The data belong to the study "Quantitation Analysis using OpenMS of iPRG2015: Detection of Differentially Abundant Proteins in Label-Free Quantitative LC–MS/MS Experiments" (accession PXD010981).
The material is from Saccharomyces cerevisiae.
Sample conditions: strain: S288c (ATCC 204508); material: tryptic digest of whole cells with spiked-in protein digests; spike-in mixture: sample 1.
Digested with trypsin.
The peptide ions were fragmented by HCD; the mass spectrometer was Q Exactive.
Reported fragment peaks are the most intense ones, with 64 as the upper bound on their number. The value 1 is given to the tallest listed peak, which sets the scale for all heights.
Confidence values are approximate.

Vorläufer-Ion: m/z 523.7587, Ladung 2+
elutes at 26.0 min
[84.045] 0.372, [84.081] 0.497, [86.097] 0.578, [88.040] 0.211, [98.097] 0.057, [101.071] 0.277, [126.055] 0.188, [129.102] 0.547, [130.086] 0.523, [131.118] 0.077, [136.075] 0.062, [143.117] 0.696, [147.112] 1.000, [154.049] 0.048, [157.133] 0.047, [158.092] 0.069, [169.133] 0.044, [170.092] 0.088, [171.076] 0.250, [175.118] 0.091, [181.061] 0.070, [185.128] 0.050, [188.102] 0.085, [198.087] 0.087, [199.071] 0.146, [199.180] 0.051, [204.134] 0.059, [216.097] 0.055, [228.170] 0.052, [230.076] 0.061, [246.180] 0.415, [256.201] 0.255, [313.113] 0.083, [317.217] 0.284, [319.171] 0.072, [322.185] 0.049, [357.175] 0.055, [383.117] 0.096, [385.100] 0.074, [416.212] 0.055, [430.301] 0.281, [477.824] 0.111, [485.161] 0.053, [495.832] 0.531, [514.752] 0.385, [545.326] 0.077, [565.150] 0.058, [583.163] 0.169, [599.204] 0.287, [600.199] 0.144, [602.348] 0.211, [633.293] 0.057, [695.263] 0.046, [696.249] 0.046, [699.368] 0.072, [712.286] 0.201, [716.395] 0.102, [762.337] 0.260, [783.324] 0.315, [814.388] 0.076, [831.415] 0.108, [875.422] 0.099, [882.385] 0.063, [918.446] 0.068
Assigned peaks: 84.045 is imm(Q-NH3) | 84.081 is imm(K-NH3) | 86.097 is imm(L/I) | 88.040 is imm(D) | 101.071 is a1 | 129.102 is y1-H2O | 130.086 is y1-NH3 | 147.112 is y1 | 157.133 is internal LA-CO | 185.128 is internal LA | 188.102 is a2 | 198.087 is b2-H2O | 199.071 is b2-NH3 | 216.097 is b2 | 228.170 is y2-H2O | 230.076 is internal DN | 246.180 is y2 | 313.113 is b3-H2O | 317.217 is y3 | 357.175 is internal GDLA | 416.212 is y8^2 | 430.301 is y4 | 485.161 is b5-NH3 | 514.752 is p-H2O^2 | 545.326 is y5 | 599.204 is b6-H2O | 602.348 is y6 | 699.368 is y7-NH3 | 712.286 is b7-H2O | 716.395 is y7 | 783.324 is b8-H2O | 814.388 is y8-NH3 | 831.415 is y8 | 882.385 is b9-H2O | 918.446 is y9
Best candidate: QSDNGDLAVK, probability 99%
Modified residues: none
Formula: C42H71N13O18
Calculated mass: 1045.5040 Da
Error: -1.1 ppm
Bond coverage: 9 of 9
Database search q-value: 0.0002
Protein match: Phenylalanine--tRNA ligase beta subunit (FRS1, P15624)
Residues: 422-431
Organism: Saccharomyces cerevisiae